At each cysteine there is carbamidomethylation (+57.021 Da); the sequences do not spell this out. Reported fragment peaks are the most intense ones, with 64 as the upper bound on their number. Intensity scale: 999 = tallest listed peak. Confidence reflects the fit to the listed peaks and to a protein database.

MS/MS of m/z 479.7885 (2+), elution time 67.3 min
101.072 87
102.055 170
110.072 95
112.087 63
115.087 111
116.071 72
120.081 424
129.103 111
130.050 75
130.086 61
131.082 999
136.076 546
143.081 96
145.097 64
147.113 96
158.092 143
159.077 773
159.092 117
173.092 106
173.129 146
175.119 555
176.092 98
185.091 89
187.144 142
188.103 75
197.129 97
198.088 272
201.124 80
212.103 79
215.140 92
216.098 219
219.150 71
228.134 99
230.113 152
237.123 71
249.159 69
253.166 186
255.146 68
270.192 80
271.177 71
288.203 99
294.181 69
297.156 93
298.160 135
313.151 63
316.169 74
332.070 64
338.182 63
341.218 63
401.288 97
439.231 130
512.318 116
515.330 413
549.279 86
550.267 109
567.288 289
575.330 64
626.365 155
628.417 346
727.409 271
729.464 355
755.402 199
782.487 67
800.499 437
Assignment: SAATLNLLR [99%]
Chemical formula: C41H75N13O13 | Precursor mass error: +1.8 ppm | Matched intensity: 52% | Measured neutral mass: 957.562 Da | Cleavage: one end was not made by the enzyme
Interpreted peaks: 112.087 imm R-NH3; 115.087 internal AA-CO; 131.082 a2; 143.081 internal AA; 145.097 internal AT-CO; 158.092 y1-NH3; 159.077 b2; 173.092 internal AT; 175.119 y1; 187.144 internal TL-CO; 197.129 internal TL-H2O; 212.103 b3-H2O; 215.140 internal TL; 228.134 internal LN; 230.113 b3; 270.192 y2-H2O; 271.177 y2-NH3; 288.203 y2; 313.151 b4-H2O; 341.218 internal LNL; 401.288 y3; 515.330 y4; 628.417 y5; 729.464 y6; 782.487 y7-H2O; 800.499 y7

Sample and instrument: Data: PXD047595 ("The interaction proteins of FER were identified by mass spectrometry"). Species sampled: Arabidopsis thaliana. Experimental condition: genotype: FER-GFP transgenic; treatment: FER-GFP pull-down. The protein sample was treated with trypsin for digestion. How were the spectra acquired? On Q Exactive Plus, using HCD.